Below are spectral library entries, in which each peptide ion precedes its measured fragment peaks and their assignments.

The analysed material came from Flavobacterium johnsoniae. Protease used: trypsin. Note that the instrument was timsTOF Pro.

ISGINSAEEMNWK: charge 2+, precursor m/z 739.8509
253.118;1924,
258.143;4647 b(3),
274.118;1886,
343.233;7344,
442.194;4592,
477.222;3159,
495.215;1764,
509.732;2151,
519.261;2130,
554.296;2394 b(6)-H2O,
561.764;2637,
578.271;2295 y(4),
601.291;1833,
626.814;2123,
628.635;2791,
643.343;5771 b(7),
666.790;2430,
707.321;3205 y(5),
721.331;1754,
742.408;3179,
743.372;2683,
781.217;1949,
819.346;1749 y(6)-NH3,
836.363;4174 y(6),
884.394;1914 b(9)-NH3,
907.391;9391 y(7),
909.381;3999,
953.430;2096,
979.410;1935,
994.425;6404 y(8),
996.427;3738,
1091.417;2045 y(9)-NH3,
1108.459;9999 y(9),
1110.544;3191,
1157.570;4604,
1261.542;7711 y(11)-NH3,
1278.557;4099 y(11),
1366.618;6072,
1478.689;6920 prec,
2220.983;2933
Match confidence: 99%

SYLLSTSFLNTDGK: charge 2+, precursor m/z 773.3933
199.182;947,
251.103;5829 b(2),
319.164;1339 y(3),
364.188;8280 b(3),
406.196;1040,
421.176;1211,
423.226;800,
440.328;732,
447.226;900,
477.264;6137 b(4),
505.298;944,
534.255;2617 y(5),
546.294;898 b(5)-H2O,
577.797;723,
583.338;724,
609.246;873,
631.839;967,
647.350;1706 b(6)-H2O,
648.844;693,
652.301;850,
687.320;707,
721.316;1555,
752.380;849 b(7),
764.385;2113 prec-H2O^2+,
794.397;2741 y(7),
825.460;695,
881.438;3591 y(8),
946.451;1014,
965.461;954 y(9)-NH3,
979.494;893,
981.522;812,
982.485;7621 y(9),
1051.504;904 y(10)-H2O,
1053.505;2256,
1069.523;9999 y(10),
1167.591;734,
1182.605;6039 y(11),
1277.685;1335 y(12)-H2O,
1279.672;1592,
1297.700;811
Match confidence: 99%

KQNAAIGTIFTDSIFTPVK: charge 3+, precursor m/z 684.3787
233.164;1123,
343.239;869 y(3),
362.203;2242,
444.280;2544 y(4),
513.283;1833 b(5),
546.250;1065,
577.809;3337 y(10)^2+,
591.344;4165 y(5),
626.359;6035 b(6),
634.356;944 y(11)^2+,
646.303;969,
660.871;1155,
665.351;2551 b(13)-H2O^2+,
672.367;903,
679.723;1184,
704.430;2680 y(6),
766.421;9799 b(8)-H2O,
784.425;7797 b(8),
791.472;4174 y(7),
794.396;1355,
851.512;1214,
862.475;877,
869.512;1964,
879.503;4399 b(9)-H2O,
897.522;9999 b(9),
906.499;7914 y(8),
1007.546;7821 y(9),
1009.553;3230,
1014.528;1267,
1025.536;1131,
1118.620;1178,
1145.637;5800 b(11),
1154.602;6728 y(10),
1157.621;1180,
1249.687;1456 y(11)-H2O,
1301.665;1748,
1423.678;1185,
1965.074;1935,
2015.086;2583,
2033.116;7538
Match confidence: 99%

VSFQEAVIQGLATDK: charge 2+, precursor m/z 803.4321
316.163;1446 b(3)-H2O,
363.180;1431,
405.172;773,
434.224;3840 y(4),
440.215;1446,
462.232;2195 b(4),
511.244;1720,
564.247;1092,
575.275;2319,
591.277;2827 b(5),
604.318;2527 y(6),
605.329;1089,
615.283;1817,
617.296;1398,
644.303;912 b(6)-H2O,
662.313;5170 b(6),
686.321;3418,
697.328;1005,
701.862;893 y(13)-NH3^2+,
715.350;812 y(7)-NH3,
732.384;6030 y(7),
744.363;1368 b(7)-NH3,
748.862;1058,
761.384;2619 b(7),
786.382;809,
799.405;2834,
819.434;817,
845.472;9999 y(8),
874.481;781 b(8),
944.539;4926 y(9),
986.484;889,
997.491;804,
1015.585;5458 y(10),
1056.516;833,
1144.630;2768 y(11),
1254.686;2145 y(12)-H2O,
1272.684;1640 y(12),
1273.700;2986,
1274.687;1014,
1419.750;4951 y(13)
Match confidence: 99%